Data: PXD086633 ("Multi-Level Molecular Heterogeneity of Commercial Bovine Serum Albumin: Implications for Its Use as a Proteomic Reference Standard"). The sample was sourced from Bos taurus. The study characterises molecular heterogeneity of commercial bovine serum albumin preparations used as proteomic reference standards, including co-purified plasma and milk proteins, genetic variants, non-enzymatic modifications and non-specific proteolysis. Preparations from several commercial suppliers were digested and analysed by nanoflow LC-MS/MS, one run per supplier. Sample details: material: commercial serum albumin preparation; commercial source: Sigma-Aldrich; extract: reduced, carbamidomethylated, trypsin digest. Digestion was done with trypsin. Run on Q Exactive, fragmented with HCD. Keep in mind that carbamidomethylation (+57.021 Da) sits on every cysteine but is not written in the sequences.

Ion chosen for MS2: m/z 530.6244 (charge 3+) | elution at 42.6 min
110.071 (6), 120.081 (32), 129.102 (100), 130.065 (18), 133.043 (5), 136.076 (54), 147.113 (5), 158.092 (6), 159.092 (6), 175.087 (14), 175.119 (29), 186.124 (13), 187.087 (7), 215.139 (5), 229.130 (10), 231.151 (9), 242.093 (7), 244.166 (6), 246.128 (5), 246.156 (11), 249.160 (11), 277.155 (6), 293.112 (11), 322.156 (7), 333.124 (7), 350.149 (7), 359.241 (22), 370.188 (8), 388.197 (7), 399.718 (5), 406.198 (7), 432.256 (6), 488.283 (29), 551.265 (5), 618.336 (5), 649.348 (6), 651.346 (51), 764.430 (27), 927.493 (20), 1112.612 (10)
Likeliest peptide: KFW(ox)GKYLYEIAR (70%)
Measured neutral mass: 1588.851 Da
Identified fragments: y1 at 175.119, y2 at 246.156, y3 at 359.241, y4 at 488.283, y5 at 651.346, y6 at 764.430, y7 at 927.493, y9 at 1112.612, y1-NH3 at 158.092, y2-NH3 at 229.130, int GK at 186.124, int YL-CO at 249.160, int YL at 277.155, int YE at 293.112, int FW(ox)-CO at 322.156, int FW(ox) at 350.149, int W(ox)GK at 388.197, int LYE at 406.198, int W(ox)GKY at 551.265, immonium F at 120.081, immonium Y at 136.076, immonium W at 159.092